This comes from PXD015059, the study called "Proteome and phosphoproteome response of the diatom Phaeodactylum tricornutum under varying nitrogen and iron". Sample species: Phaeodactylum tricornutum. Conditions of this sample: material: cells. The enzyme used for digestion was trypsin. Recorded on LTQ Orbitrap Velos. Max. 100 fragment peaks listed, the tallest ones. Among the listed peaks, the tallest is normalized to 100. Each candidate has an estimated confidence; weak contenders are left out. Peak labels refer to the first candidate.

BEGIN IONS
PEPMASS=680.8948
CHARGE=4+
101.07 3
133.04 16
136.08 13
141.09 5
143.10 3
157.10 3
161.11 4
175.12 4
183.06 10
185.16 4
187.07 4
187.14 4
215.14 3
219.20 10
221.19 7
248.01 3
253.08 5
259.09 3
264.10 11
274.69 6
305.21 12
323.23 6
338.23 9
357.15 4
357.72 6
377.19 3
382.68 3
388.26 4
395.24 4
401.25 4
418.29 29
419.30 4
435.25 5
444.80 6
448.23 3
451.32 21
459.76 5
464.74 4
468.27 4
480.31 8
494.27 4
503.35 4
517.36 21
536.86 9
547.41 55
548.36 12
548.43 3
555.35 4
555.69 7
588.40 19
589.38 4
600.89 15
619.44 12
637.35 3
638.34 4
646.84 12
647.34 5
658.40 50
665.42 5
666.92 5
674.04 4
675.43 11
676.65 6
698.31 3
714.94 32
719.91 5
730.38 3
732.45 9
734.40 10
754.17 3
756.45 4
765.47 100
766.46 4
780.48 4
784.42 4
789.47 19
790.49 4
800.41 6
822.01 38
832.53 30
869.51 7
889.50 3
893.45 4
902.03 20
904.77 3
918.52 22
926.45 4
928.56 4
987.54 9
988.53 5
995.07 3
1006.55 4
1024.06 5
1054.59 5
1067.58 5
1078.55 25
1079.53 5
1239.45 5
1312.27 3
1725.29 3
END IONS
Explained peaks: y11++ at 765.47, y9++ at 658.40, y12++ at 822.01, y10++ at 714.94, b1 at 418.29, b8 at 1078.55, b7 at 918.52, b2 at 517.36, y1 at 451.32, y13++ at 902.03, b3 at 588.40, b6 at 789.47, imm(C(cam)) at 133.04, y8++ at 600.89, intact tag at 305.21, y2 at 548.36, b4 at 675.43, b5 at 732.45, y7++ at 536.86, y6++ at 480.31, y2++ at 274.69, y5++ at 444.80, GE internal at 187.07, y4++ at 388.26, imm(Q) at 101.07
Likeliest peptide: (+304.21)-IVASGGEC(+57.02)ITLDQLALRAPK(+304.21), probability 99%
Chemical formula: C105[13C]14H206N32[15N]2O35S
Theoretical neutral mass: 2719.5516 Da
Explained intensity: 53%
Bonds covered: 18 of 19
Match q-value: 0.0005
Protein match: Large ribosomal subunit protein uL15/eL18 domain-containing protein (PTTT1_LOCUS36410, A0A8J9SA13)
Species: Phaeodactylum tricornutum
Measured neutral mass: 2719.550 Da